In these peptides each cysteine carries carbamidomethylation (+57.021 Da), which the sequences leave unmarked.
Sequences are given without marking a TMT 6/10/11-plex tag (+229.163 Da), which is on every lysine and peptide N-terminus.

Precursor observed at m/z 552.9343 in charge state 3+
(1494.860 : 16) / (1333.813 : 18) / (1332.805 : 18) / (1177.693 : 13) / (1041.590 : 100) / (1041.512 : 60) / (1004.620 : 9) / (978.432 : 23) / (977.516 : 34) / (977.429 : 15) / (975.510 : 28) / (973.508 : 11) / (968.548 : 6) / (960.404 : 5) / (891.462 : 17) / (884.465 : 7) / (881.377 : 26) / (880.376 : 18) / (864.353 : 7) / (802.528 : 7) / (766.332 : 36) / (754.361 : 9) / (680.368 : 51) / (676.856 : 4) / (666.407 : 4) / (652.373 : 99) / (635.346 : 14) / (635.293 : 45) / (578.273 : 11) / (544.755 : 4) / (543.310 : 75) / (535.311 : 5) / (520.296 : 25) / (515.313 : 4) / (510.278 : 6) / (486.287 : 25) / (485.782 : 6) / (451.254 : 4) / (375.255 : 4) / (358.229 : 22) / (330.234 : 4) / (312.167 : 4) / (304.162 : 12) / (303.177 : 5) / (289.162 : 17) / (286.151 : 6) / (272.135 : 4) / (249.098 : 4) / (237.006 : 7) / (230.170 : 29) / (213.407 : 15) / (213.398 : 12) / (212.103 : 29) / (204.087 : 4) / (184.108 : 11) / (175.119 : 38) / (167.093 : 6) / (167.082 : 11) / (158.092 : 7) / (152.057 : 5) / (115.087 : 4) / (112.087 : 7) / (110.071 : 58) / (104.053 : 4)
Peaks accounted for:
* 175.119 = y1 +R
* 303.177 = y2 +Q
* 578.273 = y5 +GSM
* 635.293 = y6 +G
* 766.332 = y7 +M
* 880.376 = y8 +N
* 977.429 = y9 +P
* 358.229 = b1 +Q
* 486.287 = b2 +Q
* 543.310 = b3 +G
* 680.368 = b4 +H
* 891.462 = b6 +PN
* 158.092 = y1-NH3
* 286.151 = y2-NH3
* 960.404 = y9-NH3
* 330.234 = a1
* 515.313 = a3
* 652.373 = a4
* 104.053 = imm(M)
* 110.071 = imm(H)
* 112.087 = imm(R-NH3)
* 230.170 = intact tag
Assignment: QQGHPNMGGSMQR - 99%
Cleavages seen: 10 of 12
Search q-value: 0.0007
Observed mass: 1655.781 Da

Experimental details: Origin (species): Homo sapiens. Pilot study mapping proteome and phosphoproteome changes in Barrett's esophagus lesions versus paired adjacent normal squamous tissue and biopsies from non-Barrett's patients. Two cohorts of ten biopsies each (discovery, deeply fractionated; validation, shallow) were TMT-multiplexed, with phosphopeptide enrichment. Digestion: trypsin. For these measurements the instrument was Q Exactive HF-X. Processing: isotope clusters collapsed and converted to charge 1; other peaks left as measured.